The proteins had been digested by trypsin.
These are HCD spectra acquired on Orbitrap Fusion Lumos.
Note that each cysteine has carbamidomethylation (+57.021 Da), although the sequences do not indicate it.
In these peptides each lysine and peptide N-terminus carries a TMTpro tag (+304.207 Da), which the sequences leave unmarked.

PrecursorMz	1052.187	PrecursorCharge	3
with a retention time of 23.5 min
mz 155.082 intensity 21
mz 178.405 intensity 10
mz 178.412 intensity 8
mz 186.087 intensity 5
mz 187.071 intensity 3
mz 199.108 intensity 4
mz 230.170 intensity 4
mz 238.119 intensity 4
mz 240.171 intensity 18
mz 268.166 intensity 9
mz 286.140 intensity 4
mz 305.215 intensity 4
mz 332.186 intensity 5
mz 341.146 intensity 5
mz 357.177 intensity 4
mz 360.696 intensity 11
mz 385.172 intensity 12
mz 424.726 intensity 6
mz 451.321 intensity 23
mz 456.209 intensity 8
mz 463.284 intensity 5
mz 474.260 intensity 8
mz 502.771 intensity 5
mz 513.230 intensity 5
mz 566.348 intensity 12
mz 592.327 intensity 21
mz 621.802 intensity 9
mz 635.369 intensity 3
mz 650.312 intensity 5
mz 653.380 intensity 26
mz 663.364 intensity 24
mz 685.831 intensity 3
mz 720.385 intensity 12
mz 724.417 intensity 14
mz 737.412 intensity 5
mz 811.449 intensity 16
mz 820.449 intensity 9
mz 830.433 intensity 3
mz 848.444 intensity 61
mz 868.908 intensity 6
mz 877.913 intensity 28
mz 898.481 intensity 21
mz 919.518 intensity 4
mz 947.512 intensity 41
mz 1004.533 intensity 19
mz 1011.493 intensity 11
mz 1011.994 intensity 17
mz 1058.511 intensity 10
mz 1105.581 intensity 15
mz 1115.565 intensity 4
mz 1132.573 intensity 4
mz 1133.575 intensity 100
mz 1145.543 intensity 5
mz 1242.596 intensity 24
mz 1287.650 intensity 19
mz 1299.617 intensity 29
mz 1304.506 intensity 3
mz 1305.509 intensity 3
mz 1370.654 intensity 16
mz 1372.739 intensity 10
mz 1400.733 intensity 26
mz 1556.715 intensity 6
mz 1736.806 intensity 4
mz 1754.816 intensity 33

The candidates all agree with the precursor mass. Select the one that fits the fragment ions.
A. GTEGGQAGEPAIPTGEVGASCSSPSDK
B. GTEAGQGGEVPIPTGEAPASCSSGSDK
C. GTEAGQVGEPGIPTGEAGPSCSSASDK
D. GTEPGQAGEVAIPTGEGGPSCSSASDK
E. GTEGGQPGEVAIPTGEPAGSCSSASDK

Choice C (GTEAGQVGEPGIPTGEAGPSCSSASDK). b and y ion matches: 9 for A, 17 for B, 28 for C, 14 for D and 17 for E.

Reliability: confident, 99%
Marked peaks: 155.08 = PG internal | 186.09 = GQ internal | 187.07 = GE internal | 199.11 = PT internal | 268.17 = PGI internal | 286.14 = VGE internal | 305.22 = tag ion | 341.15 = GEPG internal | 385.17 = PTGE internal | 451.32 = y1 | 456.21 = PTGEA internal | 463.28 = b2 | 513.23 = PTGEAG internal | 566.35 = y2 | 592.33 = b3 | 621.80 = y9²⁺ | 635.37 = y3-H2O | 650.31 = y10²⁺ | 653.38 = y3 | 663.36 = b4 | 685.83 = y11²⁺ | 720.39 = b5 | 724.42 = y4 | 811.45 = y5 | 820.45 = a6 | 830.43 = b6-H2O | 848.44 = b6 | 868.91 = y15-H2O²⁺ | 877.91 = y15²⁺ | 898.48 = y6 | 919.52 = a7 | 947.51 = b7 | 1004.53 = b8 | 1011.49 = y18²⁺ | 1011.99 = y18²⁺ isotope | 1058.51 = y7 | 1105.58 = a9 | 1115.57 = b9-H2O | 1133.58 = b9 | 1145.54 = y8 | 1242.60 = y9 | 1287.65 = b11 | 1299.62 = y10 | 1370.65 = y11 | 1372.74 = a12 | 1400.73 = b12 | 1556.72 = y13 | 1736.81 = y15-H2O | 1754.82 = y15